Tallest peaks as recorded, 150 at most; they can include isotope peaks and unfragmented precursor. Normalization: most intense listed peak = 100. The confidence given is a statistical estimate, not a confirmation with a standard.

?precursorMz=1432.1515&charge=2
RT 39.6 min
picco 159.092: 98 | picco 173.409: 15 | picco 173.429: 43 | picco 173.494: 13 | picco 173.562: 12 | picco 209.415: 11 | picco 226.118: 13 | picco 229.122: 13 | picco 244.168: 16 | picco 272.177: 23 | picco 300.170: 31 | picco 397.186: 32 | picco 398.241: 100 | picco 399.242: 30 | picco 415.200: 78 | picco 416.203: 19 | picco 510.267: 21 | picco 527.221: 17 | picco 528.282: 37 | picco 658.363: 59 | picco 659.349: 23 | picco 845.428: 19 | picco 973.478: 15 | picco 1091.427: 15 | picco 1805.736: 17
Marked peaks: imm W 159.092 | b2 229.122 | y2 244.168 | b3-H2O 397.186 | y4 398.241 | int(VWL) 399.242 | b3 415.200 | b3 M+1 416.203 | b4-H2O 510.267 | b4 528.282 | y6 658.363 | y9 973.478
ID: EVWLLETPQADDFWC[+57.0215]EGEPYPGPK
Est. probability: 90%
Modified residues: carbamidomethylation on C15
Theoretical neutral mass: 2862.2847 Da
Explained intensity: 67%
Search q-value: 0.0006
Taxon: Mus musculus
Neutral mass: 2862.288 Da
Residues the ladder does not order: E1-V2, L5-C15, E16-E18, P19-Y20, P21-G22, P23-K24

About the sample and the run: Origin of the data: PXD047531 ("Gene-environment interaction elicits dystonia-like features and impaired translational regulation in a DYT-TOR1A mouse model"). Origin (species): Mus musculus. Protease for the digest: trypsin. These are HCD spectra acquired on Orbitrap Fusion.